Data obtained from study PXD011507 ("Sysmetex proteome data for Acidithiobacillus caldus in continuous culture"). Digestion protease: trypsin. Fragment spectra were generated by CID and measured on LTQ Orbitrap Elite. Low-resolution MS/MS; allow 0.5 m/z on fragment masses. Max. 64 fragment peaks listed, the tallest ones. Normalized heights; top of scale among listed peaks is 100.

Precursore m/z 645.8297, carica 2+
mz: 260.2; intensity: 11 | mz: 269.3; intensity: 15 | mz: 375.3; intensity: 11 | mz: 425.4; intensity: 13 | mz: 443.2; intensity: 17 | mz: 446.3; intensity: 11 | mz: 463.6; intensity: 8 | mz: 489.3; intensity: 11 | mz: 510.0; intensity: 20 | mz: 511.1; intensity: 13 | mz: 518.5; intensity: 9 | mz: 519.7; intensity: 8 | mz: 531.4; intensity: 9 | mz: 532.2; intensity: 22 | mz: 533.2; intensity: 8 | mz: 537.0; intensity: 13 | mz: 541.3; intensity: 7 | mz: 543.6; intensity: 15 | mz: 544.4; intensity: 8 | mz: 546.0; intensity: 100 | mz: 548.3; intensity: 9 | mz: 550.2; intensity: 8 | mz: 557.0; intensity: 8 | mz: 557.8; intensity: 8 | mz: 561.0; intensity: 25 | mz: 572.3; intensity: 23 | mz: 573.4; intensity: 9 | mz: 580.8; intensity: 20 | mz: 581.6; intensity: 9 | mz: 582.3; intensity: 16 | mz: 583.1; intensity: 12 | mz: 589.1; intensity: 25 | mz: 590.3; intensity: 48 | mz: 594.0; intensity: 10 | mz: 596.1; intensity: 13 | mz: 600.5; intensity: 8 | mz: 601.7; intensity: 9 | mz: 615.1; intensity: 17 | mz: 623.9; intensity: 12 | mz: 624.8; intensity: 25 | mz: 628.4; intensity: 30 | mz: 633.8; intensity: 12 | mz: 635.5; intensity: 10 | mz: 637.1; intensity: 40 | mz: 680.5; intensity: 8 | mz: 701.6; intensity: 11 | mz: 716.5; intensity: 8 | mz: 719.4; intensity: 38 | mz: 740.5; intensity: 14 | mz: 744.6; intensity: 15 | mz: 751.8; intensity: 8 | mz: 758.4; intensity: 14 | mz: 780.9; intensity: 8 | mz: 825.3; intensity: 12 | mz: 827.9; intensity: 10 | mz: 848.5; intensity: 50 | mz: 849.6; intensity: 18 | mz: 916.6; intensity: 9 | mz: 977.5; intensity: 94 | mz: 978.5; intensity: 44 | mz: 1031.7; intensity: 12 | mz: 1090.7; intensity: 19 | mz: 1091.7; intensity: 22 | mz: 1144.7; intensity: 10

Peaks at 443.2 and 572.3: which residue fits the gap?
The observed gap, 129.1, agrees with the residue mass of glutamate (E), 129.0.

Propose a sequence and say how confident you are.
SLIEEEGSADLK (99%)

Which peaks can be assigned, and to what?
260.2: y2, 375.3: y3, 446.3: y4, 590.3: y6, 719.4: y7, 848.5: y8, 977.5: y9, 489.3: y9 2+, 546.0: y10 2+, 443.2: b4, 572.3: b5, 758.4: b7, 916.6: b9, 1144.7: b11, 637.1: prec-H2O 2+, 573.4: b5 13C, 849.6: y8 13C, 978.5: y9 13C

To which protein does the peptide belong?
Iron-sulfur cluster insertion protein ErpA (BAE27_09830, A0A1E7YLU4), residues 30 to 41.

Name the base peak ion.
m/z 546.0 is labelled y10 2+, which refers to the last 10 residues (IEEEGSADLK), charge 2+.